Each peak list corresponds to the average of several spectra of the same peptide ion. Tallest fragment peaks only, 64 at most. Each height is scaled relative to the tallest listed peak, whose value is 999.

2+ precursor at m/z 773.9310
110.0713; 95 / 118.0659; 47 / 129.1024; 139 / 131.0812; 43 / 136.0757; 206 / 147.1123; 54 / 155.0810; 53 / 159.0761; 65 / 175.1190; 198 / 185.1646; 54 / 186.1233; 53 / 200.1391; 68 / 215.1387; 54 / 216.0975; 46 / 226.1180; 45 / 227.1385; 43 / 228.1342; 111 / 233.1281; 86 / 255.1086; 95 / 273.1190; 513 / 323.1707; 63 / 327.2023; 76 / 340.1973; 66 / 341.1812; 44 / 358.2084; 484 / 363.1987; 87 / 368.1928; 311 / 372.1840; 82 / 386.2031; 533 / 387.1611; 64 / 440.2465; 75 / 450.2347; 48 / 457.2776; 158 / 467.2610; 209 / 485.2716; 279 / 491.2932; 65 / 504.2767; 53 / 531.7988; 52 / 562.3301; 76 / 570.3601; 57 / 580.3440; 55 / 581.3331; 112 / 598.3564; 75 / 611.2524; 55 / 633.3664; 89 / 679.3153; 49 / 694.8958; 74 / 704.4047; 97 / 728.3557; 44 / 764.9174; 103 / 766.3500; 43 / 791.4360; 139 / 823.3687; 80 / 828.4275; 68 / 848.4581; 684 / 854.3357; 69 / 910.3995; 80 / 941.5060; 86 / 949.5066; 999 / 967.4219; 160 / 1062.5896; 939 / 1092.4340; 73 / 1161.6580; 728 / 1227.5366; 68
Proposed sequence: SAGGIVLTGSAAAKSTR
Estimated probability: 99%
Other possibilities: none in contention
Modifications: none
Chemical formula: C64H115N21O23
Backbone bonds with an ion: 14 of 16
Taxon: Escherichia coli
Stretches of unproven order: S1-A2, S15-T16
Fragment matches:
* 131.08 = a2
* 159.08 = b2
* 175.12 = y1
* 200.14 = int. AK
* 215.14 = int. LT
* 216.10 = b3
* 228.13 = int. GGI
* 255.11 = b4-H2O
* 273.12 = b4
* 327.20 = int. GGIV
* 358.21 = a5
* 363.20 = y3
* 368.19 = b5-H2O
* 386.20 = b5
* 457.28 = a6
* 467.26 = b6-H2O
* 485.27 = b6
* 491.29 = y4
* 531.80 = y11²⁺
* 562.33 = y5
* 570.36 = a7
* 580.34 = b7-H2O
* 581.33 = y12²⁺
* 598.36 = b7
* 633.37 = y6
* 694.90 = y15²⁺
* 704.40 = y7
* 791.44 = y8
* 848.46 = y9
* 949.51 = y10
* 1062.59 = y11
* 1161.66 = y12

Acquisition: Material from Escherichia coli was analysed. MS2 fragmentation method: HCD.